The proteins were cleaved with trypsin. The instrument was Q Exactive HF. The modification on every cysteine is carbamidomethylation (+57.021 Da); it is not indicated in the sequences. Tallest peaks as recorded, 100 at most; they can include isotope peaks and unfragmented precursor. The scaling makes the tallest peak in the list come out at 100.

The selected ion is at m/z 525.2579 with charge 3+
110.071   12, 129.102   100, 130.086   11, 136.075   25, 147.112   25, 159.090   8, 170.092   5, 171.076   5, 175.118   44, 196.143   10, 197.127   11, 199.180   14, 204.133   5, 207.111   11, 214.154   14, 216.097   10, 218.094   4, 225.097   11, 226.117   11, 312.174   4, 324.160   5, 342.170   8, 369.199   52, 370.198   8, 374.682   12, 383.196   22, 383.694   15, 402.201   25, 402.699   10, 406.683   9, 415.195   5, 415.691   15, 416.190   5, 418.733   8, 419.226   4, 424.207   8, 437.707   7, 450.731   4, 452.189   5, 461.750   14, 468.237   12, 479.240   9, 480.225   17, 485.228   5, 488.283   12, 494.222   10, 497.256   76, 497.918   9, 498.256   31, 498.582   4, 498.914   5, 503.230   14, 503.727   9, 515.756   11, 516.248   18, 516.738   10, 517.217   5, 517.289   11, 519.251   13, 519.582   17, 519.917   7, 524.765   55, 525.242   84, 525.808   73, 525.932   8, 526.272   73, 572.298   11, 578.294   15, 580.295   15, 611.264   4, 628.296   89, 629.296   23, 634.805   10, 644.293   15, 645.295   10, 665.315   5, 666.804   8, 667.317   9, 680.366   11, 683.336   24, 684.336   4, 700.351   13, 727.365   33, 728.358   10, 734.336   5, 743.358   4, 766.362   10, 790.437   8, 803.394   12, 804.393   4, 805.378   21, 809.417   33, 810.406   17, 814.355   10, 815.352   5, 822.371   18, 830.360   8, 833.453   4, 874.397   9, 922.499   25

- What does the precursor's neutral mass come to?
  Taking the proton mass 1.00728 off the m/z and then multiplying by 3 gives 1572.752 Da.

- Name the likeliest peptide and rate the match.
  QLKDSQM[Oxidation]VMQGHR
ID confidence: 99%
Also possible: n/a

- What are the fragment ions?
  110.071 is immonium H, 175.118 is y1, 214.154 is a2, 312.174 is y2, 342.170 is b6-NH3++, 369.199 is y3, 370.198 is y3 isotope, 415.195 is b7-H2O++, 415.691 is b7-NH3++, 416.190 is b7-NH3++ isotope, 424.207 is b7++, 437.707 is y7++, 468.237 is b4-NH3, 480.225 is y4-NH3, 497.256 is y4, 498.256 is y4 isotope, 519.251 is prec-H2O+++, 519.582 is prec-NH3+++, 519.917 is prec-NH3+++ isotope, 572.298 is b5, 611.264 is y5-NH3, 628.296 is y5, 629.296 is y5 isotope, 634.805 is y11-CH4SO++, 666.804 is y11++, 683.336 is b6-NH3, 684.336 is b6-NH3 isotope, 700.351 is b6, 727.365 is y6, 810.406 is y7-CH4SO, 830.360 is b7-NH3, 874.397 is y7

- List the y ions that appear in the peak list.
  y1, y2, y3, y4, y5, y6, y7 and y11.

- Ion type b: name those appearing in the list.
  b5, b6 and b7.